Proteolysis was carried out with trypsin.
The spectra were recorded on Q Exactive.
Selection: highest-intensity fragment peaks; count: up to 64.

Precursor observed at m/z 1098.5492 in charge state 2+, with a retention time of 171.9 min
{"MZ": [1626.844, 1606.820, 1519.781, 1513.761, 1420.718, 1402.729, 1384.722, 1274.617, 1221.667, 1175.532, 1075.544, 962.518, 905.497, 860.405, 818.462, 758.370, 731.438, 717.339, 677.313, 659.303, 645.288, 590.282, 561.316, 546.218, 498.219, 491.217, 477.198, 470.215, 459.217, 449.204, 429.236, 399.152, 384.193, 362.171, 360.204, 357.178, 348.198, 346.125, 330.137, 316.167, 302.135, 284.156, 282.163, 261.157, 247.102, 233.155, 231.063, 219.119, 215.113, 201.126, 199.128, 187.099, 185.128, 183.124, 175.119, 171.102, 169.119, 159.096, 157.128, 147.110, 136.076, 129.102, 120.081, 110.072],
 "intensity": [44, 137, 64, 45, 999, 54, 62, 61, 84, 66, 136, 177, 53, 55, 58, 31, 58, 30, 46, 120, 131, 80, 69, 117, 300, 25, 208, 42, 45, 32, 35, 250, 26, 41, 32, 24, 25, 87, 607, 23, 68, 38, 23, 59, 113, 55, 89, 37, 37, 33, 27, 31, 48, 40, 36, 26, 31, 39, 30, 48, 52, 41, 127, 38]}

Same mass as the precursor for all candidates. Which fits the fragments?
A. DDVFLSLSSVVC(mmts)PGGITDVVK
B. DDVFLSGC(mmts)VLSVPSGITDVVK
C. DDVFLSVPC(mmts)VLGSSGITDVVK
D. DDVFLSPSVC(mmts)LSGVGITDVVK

C, i.e. DDVFLSVPC(mmts)VLGSSGITDVVK. b and y ions matched in the spectrum: 9 for A, 10 for B, 12 for C and 9 for D.

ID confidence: 99%
Fragment annotation: 1420.718 = y14, 477.198 = b4, 962.518 = y10, 1606.820 = y16, 120.081 = imm(F), 659.303 = b6-H2O, 231.063 = b2, 346.125 = VPC(mmts) internal, 590.282 = b5, 302.135 = a3, 1519.781 = y15, 731.438 = y7, 818.462 = y8, 905.497 = y9, 147.110 = y1, 677.313 = b6, 362.171 = DVF internal, 129.102 = y1-H2O, 429.236 = ITDV internal, 449.204 = a4, 758.370 = b7-H2O